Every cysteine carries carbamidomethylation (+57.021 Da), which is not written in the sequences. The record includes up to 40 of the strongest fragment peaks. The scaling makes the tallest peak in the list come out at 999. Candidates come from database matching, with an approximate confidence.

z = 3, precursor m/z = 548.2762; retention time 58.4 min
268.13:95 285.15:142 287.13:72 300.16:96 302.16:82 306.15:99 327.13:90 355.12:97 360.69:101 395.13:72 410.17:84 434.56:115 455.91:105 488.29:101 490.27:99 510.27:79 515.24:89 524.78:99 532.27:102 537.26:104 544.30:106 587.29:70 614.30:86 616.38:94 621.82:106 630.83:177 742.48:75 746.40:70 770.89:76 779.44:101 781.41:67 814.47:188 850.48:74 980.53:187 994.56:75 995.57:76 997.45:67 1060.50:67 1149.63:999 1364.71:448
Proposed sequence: DYSQAVEAYKEALR
Reliability: near certain
Modifications: none | Molecular formula: C72H111N19O25 | Precursor mass error: +4.2 ppm | Explained intensity: 41% | Cleavages seen: 7 of 13 | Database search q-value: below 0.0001 | Measured neutral mass: 1641.807 Da | Order taken from the database: D1-Y2, S3-Q4, A5-V6, E11-R14
What each peak is: 488.29 is y4, 490.27 is y8^2, 616.38 is y5, 630.83 is y11-NH3^2, 779.44 is y6, 850.48 is y7, 1149.63 is y10, 1364.71 is y12

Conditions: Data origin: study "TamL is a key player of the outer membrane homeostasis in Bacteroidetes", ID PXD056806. Sample species: Flavobacterium johnsoniae. The peptides result from digestion with trypsin. Acquired on timsTOF Pro.